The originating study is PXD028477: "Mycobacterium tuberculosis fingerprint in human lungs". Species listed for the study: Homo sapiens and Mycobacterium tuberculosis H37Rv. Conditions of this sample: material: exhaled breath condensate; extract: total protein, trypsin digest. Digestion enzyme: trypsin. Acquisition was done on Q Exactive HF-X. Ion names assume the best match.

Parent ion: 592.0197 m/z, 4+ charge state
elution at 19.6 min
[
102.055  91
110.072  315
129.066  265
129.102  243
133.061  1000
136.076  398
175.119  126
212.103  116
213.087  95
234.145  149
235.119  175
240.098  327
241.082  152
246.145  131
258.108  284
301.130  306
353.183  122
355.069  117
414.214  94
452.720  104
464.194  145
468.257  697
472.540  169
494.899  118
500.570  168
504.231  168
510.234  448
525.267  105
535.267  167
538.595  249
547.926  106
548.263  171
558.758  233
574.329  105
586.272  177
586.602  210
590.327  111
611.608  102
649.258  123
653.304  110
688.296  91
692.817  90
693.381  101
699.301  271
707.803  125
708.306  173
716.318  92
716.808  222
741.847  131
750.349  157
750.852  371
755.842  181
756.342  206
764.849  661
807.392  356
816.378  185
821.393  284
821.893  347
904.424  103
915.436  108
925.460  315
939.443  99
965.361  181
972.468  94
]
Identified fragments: 234.15 y2 | 468.26 y4 | 904.42 y8 | 452.72 y8^2+ | 510.23 y9^2+ | 558.76 y10^2+ | 688.30 y13^2+ | 716.81 y14^2+ | 258.11 b2 | 129.10 y1-H2O | 707.80 y14-H2O^2+ | 708.31 y14-NH3^2+ | 240.10 b2-H2O | 241.08 b2-NH3 | 353.18 b3-H2O | 653.30 b5-H2O | 816.38 b6-H2O | 915.44 b7-H2O | 972.47 b8-H2O | 102.06 a1 | 414.21 internal IYH | 464.19 internal YHY | 649.26 internal PDSPHD | 110.07 imm H | 136.08 imm Y
First choice: EQIYHYVGN[+0.9840]GSPDSPHDPHSK
Confidence: 85%
Formula: C103H145N29O36 | Calculated monoisotopic mass: 2364.0407 Da | Precursor error: +3.8 ppm | Explained intensity: 38% | Cleavages seen: 8 of 20 | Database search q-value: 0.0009 | Source protein: Aconitate hydratase A (acn, O53166) | Location: 389-409 | Organism: Mycobacterium tuberculosis | Precursor neutral mass: 2364.050 Da | Order taken from the database: E1-Q2, I3-V7, N9-S11, S14-D17, P18-H19, S20-K21